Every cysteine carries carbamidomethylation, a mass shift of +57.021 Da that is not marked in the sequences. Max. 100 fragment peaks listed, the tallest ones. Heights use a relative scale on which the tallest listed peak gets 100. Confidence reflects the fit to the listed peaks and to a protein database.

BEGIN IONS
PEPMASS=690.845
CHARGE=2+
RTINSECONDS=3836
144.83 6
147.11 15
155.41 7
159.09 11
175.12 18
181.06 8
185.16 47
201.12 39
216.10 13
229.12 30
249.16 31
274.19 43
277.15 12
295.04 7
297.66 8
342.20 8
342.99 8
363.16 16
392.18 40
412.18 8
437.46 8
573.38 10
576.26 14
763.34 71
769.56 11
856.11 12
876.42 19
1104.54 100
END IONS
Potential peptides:
  YLDLLMNEDVR [99%]
Chemical formula: C60H97N15O20S | Monoisotopic mass: 1379.6755 Da | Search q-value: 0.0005 | Source protein: Lysine--tRNA ligase (A0A3Q0KK01) | Measured neutral mass: 1379.675 Da | Order not fixed by the main ion series: Y1-L2, M6-D9
Annotation:
| m/z | ion |
|---|---|
| 175.12 | y1 |
| 201.12 | LD-CO internal |
| 229.12 | LD internal |
| 249.16 | a2 |
| 274.19 | y2 |
| 277.15 | b2 |
| 342.20 | LDL internal |
| 392.18 | b3 |
| 763.34 | y6 |
| 876.42 | y7 |
| 1104.54 | y9 |

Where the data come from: The sample material stems from Schistosoma mansoni. Experimental condition: material: esophageal fragment of adult worm; time: adult, 45 days after mouse infection. The proteins underwent trypsin digestion. For these measurements the instrument was Q Exactive HF.